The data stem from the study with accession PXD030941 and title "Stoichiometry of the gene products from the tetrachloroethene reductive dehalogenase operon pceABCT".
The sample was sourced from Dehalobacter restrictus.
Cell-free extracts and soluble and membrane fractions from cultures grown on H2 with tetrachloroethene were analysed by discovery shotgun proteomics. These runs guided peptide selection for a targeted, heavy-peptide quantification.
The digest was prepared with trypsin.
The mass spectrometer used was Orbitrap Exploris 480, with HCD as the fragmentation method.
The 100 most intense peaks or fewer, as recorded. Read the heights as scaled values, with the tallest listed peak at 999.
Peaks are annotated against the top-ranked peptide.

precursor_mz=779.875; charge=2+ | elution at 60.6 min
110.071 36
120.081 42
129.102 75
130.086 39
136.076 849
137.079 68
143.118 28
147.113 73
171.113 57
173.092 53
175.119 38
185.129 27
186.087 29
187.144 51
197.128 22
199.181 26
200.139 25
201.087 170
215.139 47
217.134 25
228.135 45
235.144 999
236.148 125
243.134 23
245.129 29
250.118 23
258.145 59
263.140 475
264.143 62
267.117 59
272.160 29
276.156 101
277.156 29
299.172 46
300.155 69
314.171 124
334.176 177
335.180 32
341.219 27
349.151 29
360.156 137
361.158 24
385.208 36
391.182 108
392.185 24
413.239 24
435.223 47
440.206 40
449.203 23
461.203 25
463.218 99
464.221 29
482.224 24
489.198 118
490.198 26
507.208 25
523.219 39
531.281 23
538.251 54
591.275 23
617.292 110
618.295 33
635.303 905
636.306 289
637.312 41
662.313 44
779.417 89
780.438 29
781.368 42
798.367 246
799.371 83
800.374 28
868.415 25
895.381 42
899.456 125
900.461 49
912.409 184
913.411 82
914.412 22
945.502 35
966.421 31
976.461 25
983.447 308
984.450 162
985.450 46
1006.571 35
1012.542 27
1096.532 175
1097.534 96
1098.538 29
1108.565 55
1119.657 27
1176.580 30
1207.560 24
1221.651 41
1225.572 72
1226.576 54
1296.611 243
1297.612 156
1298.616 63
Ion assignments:
- y1, 147.113
- y2, 276.156
- y3, 391.182
- y4, 538.251
- y5, 635.303
- y6, 798.367
- y7, 912.409
- y8, 983.447
- y9, 1096.532
- y10, 1225.572
- y11, 1296.611
- b2, 263.140
- b3, 334.176
- b4, 463.218
- y1-H2O, 129.102
- y1-NH3, 130.086
- y2-H2O, 258.145
- y5-H2O, 617.292
- y7-NH3, 895.381
- y8-NH3, 966.421
- y10-H2O, 1207.560
- b2-H2O, 245.129
- a2, 235.144
- a4, 435.223
- VA-CO internal, 143.118
- VA internal, 171.113
- AE-CO internal, 173.092
- LA internal, 185.129
- AN internal, 186.087
- AE internal, 201.087
- EL-CO internal, 215.139
- EL internal, 243.134
- LAN internal, 299.172
- VAE internal, 300.155
- AEL internal, 314.171
- ANY internal, 349.151
- PFD internal, 360.156
- AELA internal, 385.208
- VAEL internal, 413.239
- PFDE internal, 489.198
- YPFD internal, 523.219
- immonium F, 120.081
- immonium Y, 136.076
- immonium Y M+1, 137.079
- a2 M+1, 236.148
- b2 M+1, 264.143
- y2 M+1, 277.156
- b3 M+1, 335.180
- PFD internal M+1, 361.158
- y3 M+1, 392.185
- b4 M+1, 464.221
- PFDE internal M+1, 490.198
- y5-H2O M+1, 618.295
- y5 M+1, 636.306
- y5 M+2, 637.312
- y6 M+1, 799.371
- y6 M+2, 800.374
- y7 M+1, 913.411
- y7 M+2, 914.412
- y8 M+1, 984.450
- y8 M+2, 985.450
- y9 M+1, 1097.534
- y9 M+2, 1098.538
- y10 M+1, 1226.576
- y11 M+1, 1297.612
- y11 M+2, 1298.616
Top candidate: YVAELANYPFDEK - 99%
Elemental formula: C73H103N15O23 | Share of listed intensity explained: 87% | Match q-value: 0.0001 | Protein: Citramalate synthase (GQ588_12945, A0A857DM06) | Precursor neutral mass: 1557.735 Da